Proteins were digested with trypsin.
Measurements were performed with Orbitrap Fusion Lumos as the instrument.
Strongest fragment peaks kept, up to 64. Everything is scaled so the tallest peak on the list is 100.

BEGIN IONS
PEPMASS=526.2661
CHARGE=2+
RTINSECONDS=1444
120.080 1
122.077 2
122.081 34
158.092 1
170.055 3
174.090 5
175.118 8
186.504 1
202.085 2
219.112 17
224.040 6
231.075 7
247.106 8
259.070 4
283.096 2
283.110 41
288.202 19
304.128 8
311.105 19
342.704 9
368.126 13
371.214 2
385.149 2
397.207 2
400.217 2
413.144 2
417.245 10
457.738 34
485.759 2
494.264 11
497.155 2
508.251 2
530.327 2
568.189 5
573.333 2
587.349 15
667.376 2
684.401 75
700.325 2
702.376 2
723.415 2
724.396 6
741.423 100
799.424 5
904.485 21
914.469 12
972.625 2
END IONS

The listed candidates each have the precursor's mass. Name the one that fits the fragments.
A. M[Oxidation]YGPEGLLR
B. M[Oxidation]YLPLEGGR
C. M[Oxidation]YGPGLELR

M[Oxidation]YGPGLELR, choice C. For the b and y ions, the match counts are 10 for A, 5 for B and 12 for C.

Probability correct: 0.99
Peak labels: y1-NH3 158.092 | y1 175.118 | b2-CH4SO 247.106 | a2 283.110 | y2 288.202 | b3-CH4SO 304.128 | b2 311.105 | y6++ 342.704 | b3 368.126 | y7++ 371.214 | internal PGLE 397.207 | y3-NH3 400.217 | y3 417.245 | parent-CH4SO++ 494.264 | y4 530.327 | y5 587.349 | y6-NH3 667.376 | y6 684.401 | b7-CH4SO 700.325 | y7-H2O 723.415 | y7-NH3 724.396 | y7 741.423 | y8 904.485